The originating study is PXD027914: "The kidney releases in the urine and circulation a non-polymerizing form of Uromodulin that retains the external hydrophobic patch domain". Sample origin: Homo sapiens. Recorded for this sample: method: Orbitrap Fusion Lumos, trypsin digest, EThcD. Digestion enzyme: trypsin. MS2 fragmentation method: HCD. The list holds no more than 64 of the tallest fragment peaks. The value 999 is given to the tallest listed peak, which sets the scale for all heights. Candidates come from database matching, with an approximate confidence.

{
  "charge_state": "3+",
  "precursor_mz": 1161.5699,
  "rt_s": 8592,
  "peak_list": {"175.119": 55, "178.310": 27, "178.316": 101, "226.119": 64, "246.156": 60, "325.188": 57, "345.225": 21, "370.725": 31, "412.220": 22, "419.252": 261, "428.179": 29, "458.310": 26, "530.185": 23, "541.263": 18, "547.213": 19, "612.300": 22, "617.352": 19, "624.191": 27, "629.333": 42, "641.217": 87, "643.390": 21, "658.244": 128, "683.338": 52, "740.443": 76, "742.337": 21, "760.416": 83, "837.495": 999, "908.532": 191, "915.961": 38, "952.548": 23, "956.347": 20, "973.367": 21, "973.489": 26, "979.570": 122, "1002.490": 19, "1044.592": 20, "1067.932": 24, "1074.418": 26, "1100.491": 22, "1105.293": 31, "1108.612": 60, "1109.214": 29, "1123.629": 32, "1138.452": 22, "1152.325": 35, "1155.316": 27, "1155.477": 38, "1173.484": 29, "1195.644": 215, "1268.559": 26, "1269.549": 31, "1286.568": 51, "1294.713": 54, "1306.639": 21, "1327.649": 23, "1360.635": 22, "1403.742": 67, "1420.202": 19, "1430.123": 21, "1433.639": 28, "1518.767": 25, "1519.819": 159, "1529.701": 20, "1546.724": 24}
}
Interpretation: DANDNQPSMTVIFLSADGSPQVSEAAPPGQLVAR
Est. probability: 99%
Bond coverage: 21 of 33
Protein's organism: Homo sapiens
Neutral mass: 3481.688 Da
Annotation: 175.119 is y1+, 226.119 is int. QP, 246.156 is y2+, 325.188 is int. PQV, 345.225 is y3+, 370.725 is y7++, 412.220 is int. SPQV, 419.252 is y8++, 458.310 is y4+, 530.185 is b5+, 541.263 is int. PQVSE, 612.300 is int. PQVSEA, 629.333 is int. PSMTVI, 641.217 is b6-NH3+, 643.390 is y6+, 658.244 is b6+, 740.443 is y7+, 760.416 is y15++, 837.495 is y8+, 908.532 is y9+, 956.347 is b9-NH3+, 973.367 is b9+, 979.570 is y10+, 1074.418 is b10+, 1108.612 is y11+, 1155.477 is b11-H2O+, 1173.484 is b11+, 1195.644 is y12+, 1268.559 is b12-H2O+, 1269.549 is b12-NH3+, 1286.568 is b12+, 1294.713 is y13+, 1433.639 is b13+, 1519.819 is y15+, 1529.701 is b14-NH3+, 1546.724 is b14+